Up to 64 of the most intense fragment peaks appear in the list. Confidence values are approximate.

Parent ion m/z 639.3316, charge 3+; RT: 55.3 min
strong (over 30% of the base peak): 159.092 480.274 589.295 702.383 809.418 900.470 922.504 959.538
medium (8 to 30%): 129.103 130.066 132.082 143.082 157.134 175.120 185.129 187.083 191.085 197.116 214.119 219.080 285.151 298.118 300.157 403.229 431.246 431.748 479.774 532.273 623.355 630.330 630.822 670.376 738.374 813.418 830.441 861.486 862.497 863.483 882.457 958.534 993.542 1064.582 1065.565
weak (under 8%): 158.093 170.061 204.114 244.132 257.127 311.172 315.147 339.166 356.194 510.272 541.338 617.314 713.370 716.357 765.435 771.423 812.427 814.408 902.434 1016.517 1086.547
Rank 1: ALDKLETEWQLGEVER, probability 99%
Modified residues: none | Formula: C84H134N22O29 | Error: +2.2 ppm | Intensity explained: 46% | Taxon: Brucella abortus
Labelled peaks:
157.134: a2
158.093: y1-NH3
159.092: imm W
175.120: y1
185.129: b2
244.132: int. DK
300.157: b3
315.147: int. WQ
403.229: y3
532.273: y4
541.338: b5
589.295: y5
670.376: b6
702.383: y6
771.423: b7
812.427: y7-H2O
813.418: y7-NH3
830.441: y7
882.457: b8-H2O
900.470: b8
1016.517: y8
1086.547: b9
Another precursor seems to contribute: VNAALADLTFSR, charge 2, m/z 639.35; its peaks: b2 214.119, b4 356.194, y4 510.272, y5 623.355, y7 809.418, y8 922.504, y9 993.542, y10 1064.582

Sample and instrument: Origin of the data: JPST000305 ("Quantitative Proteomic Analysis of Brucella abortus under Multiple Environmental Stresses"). In terms of species, the sample is from Brucella abortus. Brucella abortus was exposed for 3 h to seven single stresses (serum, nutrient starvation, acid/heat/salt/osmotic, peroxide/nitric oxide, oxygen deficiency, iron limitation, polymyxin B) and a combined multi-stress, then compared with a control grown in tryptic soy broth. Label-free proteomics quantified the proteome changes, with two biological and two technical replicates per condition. Digestion: trypsin. Acquisition was done on Q Exactive.